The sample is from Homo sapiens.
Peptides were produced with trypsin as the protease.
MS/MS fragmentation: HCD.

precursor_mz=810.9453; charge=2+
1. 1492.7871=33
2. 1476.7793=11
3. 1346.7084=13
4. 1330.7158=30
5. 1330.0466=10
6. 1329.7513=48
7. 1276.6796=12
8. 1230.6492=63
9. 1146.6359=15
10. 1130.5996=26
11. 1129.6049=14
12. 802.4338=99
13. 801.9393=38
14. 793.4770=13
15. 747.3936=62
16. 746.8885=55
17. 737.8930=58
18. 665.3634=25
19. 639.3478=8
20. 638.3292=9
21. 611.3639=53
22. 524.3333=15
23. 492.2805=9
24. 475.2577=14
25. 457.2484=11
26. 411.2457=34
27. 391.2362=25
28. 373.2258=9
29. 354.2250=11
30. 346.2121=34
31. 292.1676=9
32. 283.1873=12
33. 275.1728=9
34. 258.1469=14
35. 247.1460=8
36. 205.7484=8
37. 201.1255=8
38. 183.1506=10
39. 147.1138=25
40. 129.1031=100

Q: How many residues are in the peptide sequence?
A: Residue count: 14.

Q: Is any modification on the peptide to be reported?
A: No modifications to list.

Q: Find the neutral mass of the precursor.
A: By the relation M = (m/z − 1.00728) × 2, M is 1619.876 Da.

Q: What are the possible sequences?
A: KYVTGAQRLEEAQK, probability 99%

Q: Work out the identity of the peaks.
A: 129.1031 -> y1-H2O, 802.4338 -> precursor-NH3^2, 1230.6492 -> y11, 747.3936 -> y13^2 isotope, 737.8930 -> b13^2, 746.8885 -> y13^2, 801.9393 -> precursor-H2O^2, 346.2121 -> y3, 1492.7871 -> y13, 147.1138 -> y1, 391.2362 -> b3, 665.3634 -> y12^2, 1146.6359 -> b10, 258.1469 -> y2-NH3, 1129.6049 -> y10, 475.2577 -> y4, 1346.7084 -> b12, 457.2484 -> y4-H2O, 292.1676 -> b2, 373.2258 -> b3-H2O, 492.2805 -> b4, 275.1728 -> y2, 201.1255 -> int VT

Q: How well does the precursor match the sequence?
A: Computed m/z 810.9388, giving +8.0 ppm error.

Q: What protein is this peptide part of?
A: Centromere/kinetochore protein zw10 homolog (ZW10, O43264), residues 130 to 143.

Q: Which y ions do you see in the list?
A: y1, y2, y3, y4, y10, y11, y12 and y13.